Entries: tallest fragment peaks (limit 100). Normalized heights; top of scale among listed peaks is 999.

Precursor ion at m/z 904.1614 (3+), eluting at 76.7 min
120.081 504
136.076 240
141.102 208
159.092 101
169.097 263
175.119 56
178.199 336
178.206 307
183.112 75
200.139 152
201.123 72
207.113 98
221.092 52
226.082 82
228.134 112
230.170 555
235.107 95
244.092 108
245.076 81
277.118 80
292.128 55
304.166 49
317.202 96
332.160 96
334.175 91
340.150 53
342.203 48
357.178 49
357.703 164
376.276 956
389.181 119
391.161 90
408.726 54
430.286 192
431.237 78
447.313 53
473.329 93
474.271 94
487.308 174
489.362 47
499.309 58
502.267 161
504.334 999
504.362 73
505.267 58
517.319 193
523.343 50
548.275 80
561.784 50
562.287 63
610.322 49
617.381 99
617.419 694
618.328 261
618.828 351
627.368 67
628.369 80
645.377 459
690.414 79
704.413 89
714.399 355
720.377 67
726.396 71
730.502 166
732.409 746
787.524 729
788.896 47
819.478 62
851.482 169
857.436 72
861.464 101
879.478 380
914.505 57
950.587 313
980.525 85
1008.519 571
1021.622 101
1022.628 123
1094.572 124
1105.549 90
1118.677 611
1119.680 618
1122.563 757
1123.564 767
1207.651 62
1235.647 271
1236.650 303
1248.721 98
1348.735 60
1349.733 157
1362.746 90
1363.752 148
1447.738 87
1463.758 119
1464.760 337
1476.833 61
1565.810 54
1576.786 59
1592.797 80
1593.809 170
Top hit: [TMT6plex]-SLSQSFENLLDEPAYGLIQK[TMT6plex] (confidence 0.99)
PTMs: a TMT 6/10/11-plex tag on the N-terminus and a TMT 6/10/11-plex tag on K20
Error: -0.3 ppm
Explained intensity: 79%
Cleavages seen: 19 of 19
Protein match: TBC1 domain family member 15 (Tbc1d15, Q9CXF4)
Neutral mass: 2709.462 Da
Labelled peaks: 120.081 [imm. F], 136.076 [imm. Y], 141.102 [internal-PA-CO], 169.097 [internal-PA], 183.112 [internal-LS-H2O], 200.139 [internal-NL-CO], 201.123 [internal-LS], 207.113 [internal-SF-CO], 221.092 [internal-YG], 226.082 [internal-EN-H2O], 228.134 [internal-NL], 230.170 [intact tag], 235.107 [internal-SF], 244.092 [internal-EN], 245.076 [internal-DE], 277.118 [internal-FE], 292.128 [internal-AYG], 317.202 [b1], 332.160 [internal-PAY], 334.175 [internal-YGL], 342.203 [internal-LLD], 357.178 [internal-ENL], 376.276 [y1], 389.181 [internal-PAYG], 391.161 [internal-FEN], 430.286 [b2], 487.308 [y2-NH3], 499.309 [b3-H2O], 502.267 [internal-PAYGL], 504.334 [y2], 517.319 [b3], 617.381 [a4], 617.419 [y3], 627.368 [b4-H2O], 645.377 [b4], 704.413 [a5], 714.399 [b5-H2O], 730.502 [y4], 732.409 [b5], 787.524 [y5], 851.482 [a6], 861.464 [b6-H2O], 879.478 [b6], 950.587 [y6], 980.525 [a7], 1008.519 [b7], 1021.622 [y7], 1022.628 [y7+i], 1094.572 [a8], 1118.677 [y8], 1119.680 [y8+i], 1122.563 [b8], 1123.564 [b8+i], 1207.651 [a9], 1235.647 [b9], 1236.650 [b9+i], 1348.735 [b10], 1362.746 [y10], 1363.752 [y10+i], 1463.758 [b11], 1592.797 [b12]

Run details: Biological source: Mus musculus. The digestion used trypsin. Instrument: Orbitrap Fusion Lumos; fragmentation: HCD.